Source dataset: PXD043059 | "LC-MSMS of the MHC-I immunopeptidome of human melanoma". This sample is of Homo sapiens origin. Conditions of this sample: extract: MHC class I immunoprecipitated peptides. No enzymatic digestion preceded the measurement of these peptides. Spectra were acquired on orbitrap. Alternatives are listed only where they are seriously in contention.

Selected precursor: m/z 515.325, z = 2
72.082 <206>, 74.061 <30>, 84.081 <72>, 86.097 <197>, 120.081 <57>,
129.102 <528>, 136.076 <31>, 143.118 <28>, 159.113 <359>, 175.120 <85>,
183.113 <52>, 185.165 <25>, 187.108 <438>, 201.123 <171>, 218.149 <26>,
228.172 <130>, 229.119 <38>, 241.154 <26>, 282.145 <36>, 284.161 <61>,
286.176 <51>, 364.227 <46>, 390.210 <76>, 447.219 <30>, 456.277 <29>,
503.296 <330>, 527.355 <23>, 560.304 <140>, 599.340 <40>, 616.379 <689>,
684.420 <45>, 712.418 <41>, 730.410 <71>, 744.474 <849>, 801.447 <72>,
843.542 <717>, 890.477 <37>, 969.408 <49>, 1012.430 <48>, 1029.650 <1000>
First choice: SVVKLLNTR
Confidence: 99%
Modified residues: none; Theoretical neutral mass: 1028.6342 Da; Share of listed intensity explained: 76%; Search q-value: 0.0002; Observed mass: 1028.635 Da; Stretches of unproven order: S1-V2, N7-T8
Fragment ions: 72.08: imm V, 74.06: imm T, 84.08: imm K-NH3, 86.10: imm L/I, 159.11: a_2, 175.12: y_1, 187.11: b_2, 228.17: internal VK, 286.18: b_3, 364.23: y_6-NH3^2, 390.21: y_3, 503.30: y_4, 527.36: b_5, 616.38: y_5, 744.47: y_6, 843.54: y_7, 1029.65: p